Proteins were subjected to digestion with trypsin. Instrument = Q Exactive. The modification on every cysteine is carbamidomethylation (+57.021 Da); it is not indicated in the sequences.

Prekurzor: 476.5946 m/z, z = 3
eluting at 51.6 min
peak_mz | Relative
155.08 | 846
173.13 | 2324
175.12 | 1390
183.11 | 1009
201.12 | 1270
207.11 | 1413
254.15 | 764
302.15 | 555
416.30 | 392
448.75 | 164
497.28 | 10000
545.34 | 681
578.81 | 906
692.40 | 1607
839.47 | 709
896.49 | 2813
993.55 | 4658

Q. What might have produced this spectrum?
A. VTAYPGFFELKR
ID confidence: 0.99

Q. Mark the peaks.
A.
m/z 155.08: internal PG
m/z 173.13: a2
m/z 175.12: y1
m/z 183.11: b2-18
m/z 201.12: b2
m/z 254.15: b3-18
m/z 302.15: internal PGF
m/z 416.30: y3
m/z 448.75: y7(2+)
m/z 497.28: y8(2+)
m/z 545.34: y4
m/z 578.81: y9(2+)
m/z 692.40: y5
m/z 839.47: y6
m/z 896.49: y7
m/z 993.55: y8

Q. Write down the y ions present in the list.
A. y1, y3, y4, y5, y6, y7, y8 and y9.

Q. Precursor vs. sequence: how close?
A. Since the calculated m/z is 476.5942, the error works out to +0.8 ppm.